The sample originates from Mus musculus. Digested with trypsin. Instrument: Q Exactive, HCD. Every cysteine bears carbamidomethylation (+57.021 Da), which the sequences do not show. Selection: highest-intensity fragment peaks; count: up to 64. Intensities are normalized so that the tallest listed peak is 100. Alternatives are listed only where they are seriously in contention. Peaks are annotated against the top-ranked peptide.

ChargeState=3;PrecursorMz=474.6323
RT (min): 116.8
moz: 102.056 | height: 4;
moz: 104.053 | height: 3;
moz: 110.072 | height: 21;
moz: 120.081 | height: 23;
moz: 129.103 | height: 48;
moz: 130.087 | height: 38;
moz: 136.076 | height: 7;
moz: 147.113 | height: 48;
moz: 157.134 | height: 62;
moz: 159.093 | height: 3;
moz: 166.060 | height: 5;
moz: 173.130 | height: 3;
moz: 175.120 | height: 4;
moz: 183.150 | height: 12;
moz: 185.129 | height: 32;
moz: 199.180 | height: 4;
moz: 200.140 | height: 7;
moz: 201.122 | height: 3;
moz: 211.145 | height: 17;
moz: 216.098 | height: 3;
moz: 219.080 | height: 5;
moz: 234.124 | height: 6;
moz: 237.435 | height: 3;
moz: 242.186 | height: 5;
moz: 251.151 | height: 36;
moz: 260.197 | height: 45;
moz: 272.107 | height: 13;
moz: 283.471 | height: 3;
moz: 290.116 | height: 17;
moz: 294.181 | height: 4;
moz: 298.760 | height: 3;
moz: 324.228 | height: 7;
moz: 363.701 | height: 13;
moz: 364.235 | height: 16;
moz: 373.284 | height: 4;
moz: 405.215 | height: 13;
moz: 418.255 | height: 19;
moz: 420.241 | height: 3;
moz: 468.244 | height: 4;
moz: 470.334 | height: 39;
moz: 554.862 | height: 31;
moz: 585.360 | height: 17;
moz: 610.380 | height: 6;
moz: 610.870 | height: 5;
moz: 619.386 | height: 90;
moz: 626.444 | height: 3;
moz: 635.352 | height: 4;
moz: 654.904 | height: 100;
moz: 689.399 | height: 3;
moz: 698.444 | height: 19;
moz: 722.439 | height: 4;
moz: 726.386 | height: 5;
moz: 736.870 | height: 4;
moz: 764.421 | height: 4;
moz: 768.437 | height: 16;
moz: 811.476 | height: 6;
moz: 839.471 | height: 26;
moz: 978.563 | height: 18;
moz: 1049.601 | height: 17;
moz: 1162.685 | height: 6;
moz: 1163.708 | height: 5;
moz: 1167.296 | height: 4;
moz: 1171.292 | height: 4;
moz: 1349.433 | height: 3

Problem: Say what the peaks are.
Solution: 102.056 (immonium E), 129.103 (y1-18), 130.087 (y1-17), 147.113 (y1), 157.134 (a2), 183.150 (int(IP-28)), 185.129 (b2), 211.145 (int(IP)), 242.186 (y2-18), 260.197 (y2), 324.228 (int(IPI)), 373.284 (y3), 420.241 (b7^2), 470.334 (y4), 554.862 (y9^2), 610.380 (y10-18^2), 610.870 (y10-17^2), 619.386 (y10^2), 654.904 (y11^2), 811.476 (a7), 839.471 (b7), 1162.685 (b10)

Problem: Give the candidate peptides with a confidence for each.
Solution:
- LAEIRQQIPILK (near certain)

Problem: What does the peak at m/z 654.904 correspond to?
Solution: The peak at m/z 654.904 is assigned to y11^2, which represents the last 11 residues (AEIRQQIPILK), charge 2+.

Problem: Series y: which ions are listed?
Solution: y1, y2, y3, y4, y9, y10 and y11.